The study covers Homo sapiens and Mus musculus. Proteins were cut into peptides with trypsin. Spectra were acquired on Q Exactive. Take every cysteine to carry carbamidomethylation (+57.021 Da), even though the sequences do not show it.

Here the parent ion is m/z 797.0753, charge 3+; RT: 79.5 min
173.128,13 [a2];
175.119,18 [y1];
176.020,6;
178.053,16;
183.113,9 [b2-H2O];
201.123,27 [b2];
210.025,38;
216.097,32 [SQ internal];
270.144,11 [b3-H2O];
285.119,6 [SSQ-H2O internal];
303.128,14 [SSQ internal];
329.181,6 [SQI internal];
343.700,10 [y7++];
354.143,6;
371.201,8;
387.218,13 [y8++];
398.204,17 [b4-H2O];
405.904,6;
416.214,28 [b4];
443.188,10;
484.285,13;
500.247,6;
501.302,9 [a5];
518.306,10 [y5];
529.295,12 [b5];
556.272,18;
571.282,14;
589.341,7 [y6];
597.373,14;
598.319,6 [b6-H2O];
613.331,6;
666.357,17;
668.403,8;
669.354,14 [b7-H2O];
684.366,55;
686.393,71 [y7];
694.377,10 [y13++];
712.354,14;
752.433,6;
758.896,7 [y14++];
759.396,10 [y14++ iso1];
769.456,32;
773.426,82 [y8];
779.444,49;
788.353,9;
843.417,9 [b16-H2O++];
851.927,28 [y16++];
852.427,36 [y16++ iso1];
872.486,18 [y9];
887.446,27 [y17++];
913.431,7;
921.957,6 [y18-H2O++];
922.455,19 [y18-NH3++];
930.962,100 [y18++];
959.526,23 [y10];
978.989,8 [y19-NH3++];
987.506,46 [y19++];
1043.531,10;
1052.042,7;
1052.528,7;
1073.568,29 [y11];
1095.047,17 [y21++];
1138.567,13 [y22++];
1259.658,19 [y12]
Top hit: LSSQISAGEEKWNSVSPASAGKR
P(correct): 0.99
Could also be: none found
Modified residues: none
Chemical formula: C101H165N31O36
Monoisotopic mass: 2388.2034 Da
Error: +0.3 ppm
Intensity explained: 69%
Source protein: Protein LYRIC (MTDH, Q86UE4)
Position in protein: 293-315
Observed mass: 2388.204 Da